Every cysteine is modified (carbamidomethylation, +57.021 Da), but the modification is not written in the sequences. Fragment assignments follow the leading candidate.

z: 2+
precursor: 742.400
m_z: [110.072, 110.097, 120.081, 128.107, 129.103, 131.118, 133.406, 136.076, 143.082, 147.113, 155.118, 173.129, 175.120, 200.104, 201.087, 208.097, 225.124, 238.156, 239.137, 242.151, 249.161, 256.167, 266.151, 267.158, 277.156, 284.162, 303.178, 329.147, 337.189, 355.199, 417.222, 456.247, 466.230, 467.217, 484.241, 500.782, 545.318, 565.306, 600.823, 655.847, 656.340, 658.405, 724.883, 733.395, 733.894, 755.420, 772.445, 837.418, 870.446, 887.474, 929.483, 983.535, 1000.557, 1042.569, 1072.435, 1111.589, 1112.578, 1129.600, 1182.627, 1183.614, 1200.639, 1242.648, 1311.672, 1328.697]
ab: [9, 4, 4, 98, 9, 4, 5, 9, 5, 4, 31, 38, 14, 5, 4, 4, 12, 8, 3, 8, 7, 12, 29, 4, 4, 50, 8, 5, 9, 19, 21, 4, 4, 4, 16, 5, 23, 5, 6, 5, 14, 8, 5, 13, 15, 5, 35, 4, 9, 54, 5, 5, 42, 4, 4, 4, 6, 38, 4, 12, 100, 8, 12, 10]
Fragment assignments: 128.11 (a1+) | 175.12 (y1+) | 200.10 (int QA) | 201.09 (int AE) | 256.17 (a2+) | 266.15 (b2-H2O+) | 284.16 (b2+) | 303.18 (y2+) | 329.15 (int QAE) | 337.19 (b3-H2O+) | 355.20 (b3+) | 417.22 (y3+) | 456.25 (a4+) | 466.23 (b4-H2O+) | 467.22 (b4-NH3+) | 484.24 (b4+) | 500.78 (y8++) | 545.32 (y4+) | 565.31 (y9++) | 600.82 (y10++) | 655.85 (y11-H2O++) | 656.34 (y11-NH3++) | 658.41 (y5+) | 733.40 (p-H2O++) | 733.89 (p-H2O++ M+1) | 755.42 (y6-NH3+) | 772.45 (y6+) | 870.45 (y7-NH3+) | 887.47 (y7+) | 983.54 (y8-NH3+) | 1000.56 (y8+) | 1111.59 (y9-H2O+) | 1112.58 (y9-NH3+) | 1129.60 (y9+) | 1182.63 (y10-H2O+) | 1183.61 (y10-NH3+) | 1200.64 (y10+) | 1311.67 (y11-NH3+) | 1328.70 (y11+)
Best candidate: [Acetyl]-LQAEIDNIKNQR
Assignment confidence: favoured
Could also be: none close

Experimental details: Organism of origin: Homo sapiens. Experimental condition: material: integrin adhesion complexes from keratinocytes; time: 72 h culture; extract: DTBP-crosslinked integrin adhesion complex isolation, in-gel trypsin digestion. Cleavage enzyme: trypsin. The mass spectrometer was Q Exactive HF.